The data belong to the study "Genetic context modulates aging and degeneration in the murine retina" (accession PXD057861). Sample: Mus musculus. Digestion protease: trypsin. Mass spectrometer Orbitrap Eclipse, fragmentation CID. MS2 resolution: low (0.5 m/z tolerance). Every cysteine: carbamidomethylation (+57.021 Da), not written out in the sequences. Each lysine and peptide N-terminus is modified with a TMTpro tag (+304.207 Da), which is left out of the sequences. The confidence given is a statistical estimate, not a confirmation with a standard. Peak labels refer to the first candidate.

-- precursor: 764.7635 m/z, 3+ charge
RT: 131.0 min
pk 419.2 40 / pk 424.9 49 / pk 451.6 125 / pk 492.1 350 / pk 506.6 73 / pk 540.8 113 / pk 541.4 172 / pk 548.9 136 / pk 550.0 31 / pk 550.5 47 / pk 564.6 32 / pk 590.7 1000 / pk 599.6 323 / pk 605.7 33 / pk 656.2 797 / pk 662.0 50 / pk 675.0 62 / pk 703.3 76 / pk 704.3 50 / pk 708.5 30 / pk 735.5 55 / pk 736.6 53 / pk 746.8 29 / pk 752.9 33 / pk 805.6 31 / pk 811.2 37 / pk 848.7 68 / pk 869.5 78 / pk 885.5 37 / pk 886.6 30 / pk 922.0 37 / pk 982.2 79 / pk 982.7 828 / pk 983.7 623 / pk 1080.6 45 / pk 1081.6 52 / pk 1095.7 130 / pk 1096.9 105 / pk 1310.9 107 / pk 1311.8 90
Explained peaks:
mz,ion
885.5,y8
982.7,y9 +P
492.1,y9++
1095.7,y10 +L
735.5,b4
848.7,b5 +L
599.6,b8++ +YSV
1310.9,b9 +L
656.2,b9++
1080.6,b7-H2O
983.7,y9 isotope
1096.9,y10 isotope
1311.8,b9 isotope
Call: TDTLLYSVLPPSVANELR, probability 90%
Modified residues: only the fixed ones; Theoretical neutral mass: 2291.2698 Da; Backbone bonds with an ion: 5 of 17; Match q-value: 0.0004; From protein: Guanylate cyclase soluble subunit beta-1 (Gucy1b1, O54865); Protein positions: 390-407; Protein's organism: Mus musculus; Neutral mass: 2291.269 Da